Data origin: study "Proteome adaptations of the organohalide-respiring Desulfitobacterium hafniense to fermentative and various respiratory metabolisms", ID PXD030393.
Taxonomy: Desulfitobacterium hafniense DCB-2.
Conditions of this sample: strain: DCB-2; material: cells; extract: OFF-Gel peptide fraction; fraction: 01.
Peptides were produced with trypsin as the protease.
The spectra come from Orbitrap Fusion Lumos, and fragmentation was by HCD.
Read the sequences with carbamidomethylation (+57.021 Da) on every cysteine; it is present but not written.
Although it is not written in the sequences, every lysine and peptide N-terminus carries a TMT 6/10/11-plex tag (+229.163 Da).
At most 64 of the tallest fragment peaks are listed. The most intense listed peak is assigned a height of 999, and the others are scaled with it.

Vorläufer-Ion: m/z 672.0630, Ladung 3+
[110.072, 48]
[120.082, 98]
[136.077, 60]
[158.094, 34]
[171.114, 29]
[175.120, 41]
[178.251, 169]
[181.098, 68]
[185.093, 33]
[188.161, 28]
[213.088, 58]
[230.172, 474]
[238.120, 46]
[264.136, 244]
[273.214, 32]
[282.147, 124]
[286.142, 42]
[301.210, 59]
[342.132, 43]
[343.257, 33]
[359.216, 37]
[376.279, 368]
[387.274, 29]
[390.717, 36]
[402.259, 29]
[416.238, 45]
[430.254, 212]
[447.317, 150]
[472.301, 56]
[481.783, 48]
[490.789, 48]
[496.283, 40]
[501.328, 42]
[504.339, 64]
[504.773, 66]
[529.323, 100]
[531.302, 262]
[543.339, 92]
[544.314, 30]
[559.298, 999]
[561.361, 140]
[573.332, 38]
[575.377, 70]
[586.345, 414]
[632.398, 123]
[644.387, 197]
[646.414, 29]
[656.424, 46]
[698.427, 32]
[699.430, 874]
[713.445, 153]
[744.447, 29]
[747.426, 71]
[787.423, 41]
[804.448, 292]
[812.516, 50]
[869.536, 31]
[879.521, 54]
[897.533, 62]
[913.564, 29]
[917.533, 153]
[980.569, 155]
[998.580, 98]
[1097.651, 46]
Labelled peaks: 376.279 -> y1, 447.317 -> y2, 561.361 -> y3, 632.398 -> y4, 747.426 -> y5, 804.448 -> y6, 917.533 -> y7, 359.216 -> b1, 416.238 -> b2, 529.323 -> b3, 586.345 -> b4, 699.430 -> b5, 897.533 -> b7, 998.580 -> b8, 1097.651 -> b9, 787.423 -> y6-NH3, 879.521 -> b7-H2O, 980.569 -> b8-H2O, 501.328 -> a3, 869.536 -> a7, 171.114 -> GI internal, 286.142 -> IGD internal, 230.172 -> cleaved tag
Interpretation: EGIGLPTTVIGDANAK (secure)
Modifications: only the fixed ones
Monoisotopic mass: 2013.1512 Da
Mass error: +7.9 ppm
Backbone bonds with an ion: 14 of 15
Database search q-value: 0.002
Organism: Desulfitobacterium hafniense
Neutral mass: 2013.167 Da
Stretches of unproven order: P6-T7